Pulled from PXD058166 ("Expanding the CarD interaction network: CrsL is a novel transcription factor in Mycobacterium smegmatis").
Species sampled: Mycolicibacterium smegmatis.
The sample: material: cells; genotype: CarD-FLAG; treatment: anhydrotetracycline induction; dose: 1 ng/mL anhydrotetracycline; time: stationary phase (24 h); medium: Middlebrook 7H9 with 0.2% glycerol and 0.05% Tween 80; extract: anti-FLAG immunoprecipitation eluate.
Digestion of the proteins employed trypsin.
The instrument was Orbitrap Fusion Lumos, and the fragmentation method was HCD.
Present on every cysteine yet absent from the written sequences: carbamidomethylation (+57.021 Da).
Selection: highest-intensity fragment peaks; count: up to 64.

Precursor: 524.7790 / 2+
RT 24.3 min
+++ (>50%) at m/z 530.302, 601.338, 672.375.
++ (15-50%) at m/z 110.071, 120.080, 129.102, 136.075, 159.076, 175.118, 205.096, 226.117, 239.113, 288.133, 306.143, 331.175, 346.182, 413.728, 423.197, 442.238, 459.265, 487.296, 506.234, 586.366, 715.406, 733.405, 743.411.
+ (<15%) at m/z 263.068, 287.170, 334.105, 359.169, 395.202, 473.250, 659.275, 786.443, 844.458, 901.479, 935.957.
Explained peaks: 120.08 -> F immonium, 159.08 -> GT internal, 175.12 -> y(1), 205.10 -> b(2), 288.13 -> b(3)-H2O, 306.14 -> b(3), 346.18 -> y(3), 359.17 -> b(4)-H2O, 413.73 -> y(9)-H2O++, 442.24 -> y(4)-NH3, 459.27 -> y(4), 530.30 -> y(5), 601.34 -> y(6), 672.38 -> y(7), 743.41 -> y(8), 844.46 -> y(9), 901.48 -> y(10)
Sequences that fit: {"FGTAAAALGNR": 0.99}
Molecular formula: C45H73N15O14 | Theoretical neutral mass: 1047.5461 Da | Intensity explained: 62% | Cleavages seen: 9 of 10 | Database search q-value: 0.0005 | Protein: Retinol dehydrogenase 13 (MSMEG_5430, A0R3D1)